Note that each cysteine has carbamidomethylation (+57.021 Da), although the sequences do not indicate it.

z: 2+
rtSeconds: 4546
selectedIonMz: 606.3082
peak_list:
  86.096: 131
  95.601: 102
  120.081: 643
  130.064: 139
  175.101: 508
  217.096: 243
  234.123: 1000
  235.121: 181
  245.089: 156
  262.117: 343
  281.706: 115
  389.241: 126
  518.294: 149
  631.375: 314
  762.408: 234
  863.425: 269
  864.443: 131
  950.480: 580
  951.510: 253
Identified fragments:
518.29: y4
631.38: y5
762.41: y6
950.48: y8
262.12: b2
245.09: b2-NH3
234.12: a2
86.10: Imm-L/I
120.08: Imm-F
Assignment: NFSTMLETLR
Estimated confidence: 90%
PTMs: none | Molecular formula: C52H86N14O17S | Precursor error: +0.2 ppm | Bonds covered: 4 of 9 | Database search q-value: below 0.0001 | Species: Streptococcus pneumoniae | Order not fixed by the main ion series: N1-F2, S3-T4, E7-R10

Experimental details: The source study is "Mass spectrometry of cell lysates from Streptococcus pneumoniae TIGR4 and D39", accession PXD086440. The study covers Streptococcus pneumoniae TIGR4 and Streptococcus pneumoniae D39. Cell lysates of Streptococcus pneumoniae strains TIGR4, a TIGR4 prp deletion mutant and D39 were fractionated by size-exclusion chromatography to identify an unknown protease. Protein bands from SDS-PAGE of the collected fractions were excised and identified by LC-MS/MS. Sample details: strain: D39; genotype: wild type; material: cell lysate; extract: size-exclusion fractions 4-5, >10 kDa, SDS-PAGE band. The peptides come from proteins digested with trypsin. MS instrument: Q Exactive HF.